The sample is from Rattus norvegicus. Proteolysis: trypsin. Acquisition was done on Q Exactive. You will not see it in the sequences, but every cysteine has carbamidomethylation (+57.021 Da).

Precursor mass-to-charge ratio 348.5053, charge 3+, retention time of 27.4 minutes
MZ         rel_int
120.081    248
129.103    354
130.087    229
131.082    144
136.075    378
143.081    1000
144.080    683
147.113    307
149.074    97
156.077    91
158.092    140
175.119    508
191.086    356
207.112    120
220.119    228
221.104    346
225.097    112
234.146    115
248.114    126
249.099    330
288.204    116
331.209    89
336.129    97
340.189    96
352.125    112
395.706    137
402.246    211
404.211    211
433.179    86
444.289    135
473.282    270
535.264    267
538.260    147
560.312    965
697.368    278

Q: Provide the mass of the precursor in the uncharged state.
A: First m/z − 1.00728, then × 3: 1042.494 Da.

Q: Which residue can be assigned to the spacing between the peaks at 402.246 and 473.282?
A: Between the peaks lies a gap of 71.036, matching alanine (A), for which the residue mass is 71.037.

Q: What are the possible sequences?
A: SMQHSANLR (confidence 99%)

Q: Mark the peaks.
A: 158.09 is y1-NH3+, 175.12 is y1+, 191.09 is a2+, 288.20 is y2+, 340.19 is y6-H2O++, 402.25 is y3+, 404.21 is y7-H2O++, 473.28 is y4+, 560.31 is y5+, 697.37 is y6+

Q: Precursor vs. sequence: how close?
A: Against the calculated m/z of 348.5065, the error is -3.6 ppm.